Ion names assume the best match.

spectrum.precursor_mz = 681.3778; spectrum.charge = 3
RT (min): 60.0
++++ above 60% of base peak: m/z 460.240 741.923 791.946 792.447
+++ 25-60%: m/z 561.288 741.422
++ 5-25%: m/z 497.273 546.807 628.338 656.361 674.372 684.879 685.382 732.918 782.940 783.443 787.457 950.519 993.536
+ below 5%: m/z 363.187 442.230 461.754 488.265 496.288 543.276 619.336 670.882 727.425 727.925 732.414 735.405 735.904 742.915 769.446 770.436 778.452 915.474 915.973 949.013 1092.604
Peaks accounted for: 363.187 y(3), 442.230 y(4)-H2O, 460.240 y(4), 461.754 b(8)^2, 488.265 b(9)-H2O^2, 496.288 b(4), 497.273 b(9)^2, 543.276 y(5)-H2O, 546.807 b(10)^2, 561.288 y(5), 619.336 b(11)-H2O^2, 628.338 b(11)^2, 656.361 y(6)-H2O, 674.372 y(6), 684.879 b(12)^2, 685.382 b(12)^2 13C, 732.414 b(13)-H2O^2, 732.918 b(13)-H2O^2 13C, 741.422 b(13)^2, 741.923 b(13)^2 13C, 769.446 y(7)-H2O, 770.436 y(7)-NH3, 782.940 b(14)-H2O^2, 783.443 b(14)-H2O^2 13C, 787.457 y(7), 791.946 b(14)^2, 792.447 b(14)^2 13C, 950.519 y(8), 993.536 b(9), 1092.604 b(10)
Candidates:
- REPLPSLEAVYLITPSEK 99%
Mods: none; Molecular formula: C93H152N22O29; Calculated mass: 2041.1096 Da; Mass error: +1.0 ppm; Intensity explained: 95%; Bonds covered: 9 of 17; Protein: Syntaxin-binding protein 1 (STXBP1, P61764); Residues: 65-82; Taxon: Homo sapiens; Neutral mass: 2041.112 Da; Stretches of unproven order: R1-L4, P5-E8, S16-K18

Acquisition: organism=Homo sapiens. Sample details: material: cerebral cortex; time: adult. The digesting enzyme was trypsin. Instrument used: LTQ Orbitrap Velos. Fragmentation used: CID.